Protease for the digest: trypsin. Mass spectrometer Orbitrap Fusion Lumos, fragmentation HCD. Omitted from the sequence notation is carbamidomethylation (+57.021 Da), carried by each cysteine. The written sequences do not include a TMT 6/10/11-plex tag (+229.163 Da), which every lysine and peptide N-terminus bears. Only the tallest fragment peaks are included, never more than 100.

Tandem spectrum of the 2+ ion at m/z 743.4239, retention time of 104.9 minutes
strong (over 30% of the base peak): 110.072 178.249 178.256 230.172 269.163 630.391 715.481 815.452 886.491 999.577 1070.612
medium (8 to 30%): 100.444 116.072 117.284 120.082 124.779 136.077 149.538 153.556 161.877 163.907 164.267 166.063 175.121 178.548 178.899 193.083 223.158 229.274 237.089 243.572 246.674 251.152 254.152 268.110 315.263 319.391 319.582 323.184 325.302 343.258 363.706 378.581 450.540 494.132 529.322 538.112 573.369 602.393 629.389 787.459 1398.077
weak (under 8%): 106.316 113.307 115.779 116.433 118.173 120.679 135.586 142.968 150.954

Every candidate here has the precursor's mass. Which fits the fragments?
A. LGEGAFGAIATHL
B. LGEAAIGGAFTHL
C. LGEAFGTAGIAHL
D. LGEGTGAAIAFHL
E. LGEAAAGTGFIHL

Chosen: D (LGEGTGAAIAFHL).

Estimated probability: 0.99
Peak identities:
- b8, 886.491
- imm. H, 110.072
- b7, 815.452
- b10, 1070.612
- y2, 269.163
- b9, 999.577
- tag ion, 230.172
- y2-H2O, 251.152
- a7, 787.459
- imm. F, 120.082
- b1, 343.258
- a1, 315.263
- b3, 529.322